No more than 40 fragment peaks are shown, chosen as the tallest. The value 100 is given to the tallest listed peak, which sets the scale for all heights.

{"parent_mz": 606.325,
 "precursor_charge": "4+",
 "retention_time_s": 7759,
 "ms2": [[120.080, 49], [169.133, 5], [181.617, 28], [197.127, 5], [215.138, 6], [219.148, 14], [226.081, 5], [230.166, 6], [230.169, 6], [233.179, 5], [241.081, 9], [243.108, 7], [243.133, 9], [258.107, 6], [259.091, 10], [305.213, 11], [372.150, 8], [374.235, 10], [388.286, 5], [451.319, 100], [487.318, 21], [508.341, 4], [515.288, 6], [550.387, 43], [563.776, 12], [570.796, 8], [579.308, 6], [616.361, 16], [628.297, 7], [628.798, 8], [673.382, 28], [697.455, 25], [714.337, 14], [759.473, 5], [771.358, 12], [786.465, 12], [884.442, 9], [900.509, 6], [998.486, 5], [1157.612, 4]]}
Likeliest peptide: [+304.2071]-S[+79.9663]LEGLNQELEEVFVK[+304.2071]
Certainty: very strong
Formula: C93[13C]14H175N20[15N]4O36P
Share of listed intensity explained: 74%
Cleavages seen: 7 of 14
Taxon: Homo sapiens
Matched peaks:
y1+: 451.32
y2+: 550.39
y3+: 697.46
b3+: 714.34
b4+: 771.36
b5+: 884.44
b6+: 998.49
b2-H3PO4+: 487.32
b3-H3PO4+: 616.36
b4-H3PO4+: 673.38
b5-H3PO4+: 786.47
b6-H3PO4+: 900.51
b8-H3PO4+: 1157.61
internal LE-CO: 215.14
internal EE-H2O: 241.08
internal NQ: 243.11
internal LE: 243.13
internal QE: 258.11
internal EE: 259.09
internal NQE: 372.15
Imm-F: 120.08
tag ion: 305.21

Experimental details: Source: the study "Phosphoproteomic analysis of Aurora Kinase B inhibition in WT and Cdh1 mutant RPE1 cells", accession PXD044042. Source species: Homo sapiens. Experimental condition: strain: RPE1; material: cells; tmt mix: wild type and Cdh1 mutant, barasertib and untreated. Protease: trypsin. Peptides were fragmented with HCD and the spectra were recorded on Orbitrap Eclipse.